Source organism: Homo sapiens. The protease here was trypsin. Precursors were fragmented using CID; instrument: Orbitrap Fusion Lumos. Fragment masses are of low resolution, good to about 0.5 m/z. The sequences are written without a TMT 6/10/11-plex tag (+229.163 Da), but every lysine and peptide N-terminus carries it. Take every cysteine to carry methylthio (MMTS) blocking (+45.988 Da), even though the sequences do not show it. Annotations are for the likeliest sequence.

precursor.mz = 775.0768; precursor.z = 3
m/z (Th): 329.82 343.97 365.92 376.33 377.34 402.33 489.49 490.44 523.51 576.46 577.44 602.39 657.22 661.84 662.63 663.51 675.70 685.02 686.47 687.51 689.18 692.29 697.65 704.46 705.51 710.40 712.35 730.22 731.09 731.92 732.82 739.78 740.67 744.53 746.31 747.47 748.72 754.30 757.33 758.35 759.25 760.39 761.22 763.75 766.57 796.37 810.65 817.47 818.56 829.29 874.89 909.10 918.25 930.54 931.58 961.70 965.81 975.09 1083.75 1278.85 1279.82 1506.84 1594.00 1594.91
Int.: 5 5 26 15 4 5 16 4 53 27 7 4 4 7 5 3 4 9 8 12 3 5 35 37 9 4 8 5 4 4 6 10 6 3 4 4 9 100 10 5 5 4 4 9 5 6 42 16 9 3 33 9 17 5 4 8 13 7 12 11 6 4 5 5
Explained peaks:
365.92: b5++
376.33: y1
377.34: y1 isotope
402.33: b2
489.49: y2
490.44: y2 isotope
523.51: b8++
576.46: y3
577.44: y3 isotope
661.84: b10++
686.47: y4-H2O
687.51: y4-NH3
697.65: y10++ or b11++
704.46: y4
705.51: y4 isotope
712.35: b5-H2O
754.30: y11++ or b12++
810.65: b13++
817.47: b6
818.56: b6 isotope
874.89: b14++
909.10: b15-H2O++
918.25: b15++
930.54: b7
961.70: y15++
965.81: b16-H2O++
1278.85: y9
1279.82: y9 isotope
1594.00: y12
1594.91: y12 isotope
Matches:
1. GN[+0.9840]RGDSIDQCALIQSIK | fairly high, 95%
Formula: C91[13C]8H169N25[15N]2O32S2; Calculated mass: 2322.2077 Da; Precursor mass error: +0.4 ppm; Share of listed intensity explained: 75%; Bond coverage: 10 of 16; Source protein: Collagen alpha-3(VI) chain (COL6A3, P12111); Species: Homo sapiens; Precursor neutral mass: 2322.209 Da; Order taken from the database: G1-N2, R3-D5, Q9-C10, A11-I13